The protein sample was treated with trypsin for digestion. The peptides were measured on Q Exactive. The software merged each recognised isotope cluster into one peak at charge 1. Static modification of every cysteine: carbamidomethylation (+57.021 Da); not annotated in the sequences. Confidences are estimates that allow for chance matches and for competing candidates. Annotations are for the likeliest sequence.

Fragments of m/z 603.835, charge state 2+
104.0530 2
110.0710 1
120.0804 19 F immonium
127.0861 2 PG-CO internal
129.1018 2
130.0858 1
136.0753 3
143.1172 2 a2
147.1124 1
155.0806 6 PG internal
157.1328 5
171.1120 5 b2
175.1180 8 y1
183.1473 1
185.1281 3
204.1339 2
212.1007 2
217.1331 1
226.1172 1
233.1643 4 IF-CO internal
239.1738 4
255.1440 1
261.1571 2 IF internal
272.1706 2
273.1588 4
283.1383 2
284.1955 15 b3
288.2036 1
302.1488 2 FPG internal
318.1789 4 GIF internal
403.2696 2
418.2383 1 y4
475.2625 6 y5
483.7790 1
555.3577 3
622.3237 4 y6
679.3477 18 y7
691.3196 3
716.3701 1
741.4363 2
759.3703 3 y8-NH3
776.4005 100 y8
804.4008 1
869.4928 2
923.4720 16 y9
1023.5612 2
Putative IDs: {"LGIFPGFGGSVR": "almost certain, 99%"}
Elemental formula: C57H87N15O14 | Theoretical neutral mass: 1205.6557 Da | Neutral mass: 1205.655 Da | Order not fixed by the main ion series: L1-G2, G9-V11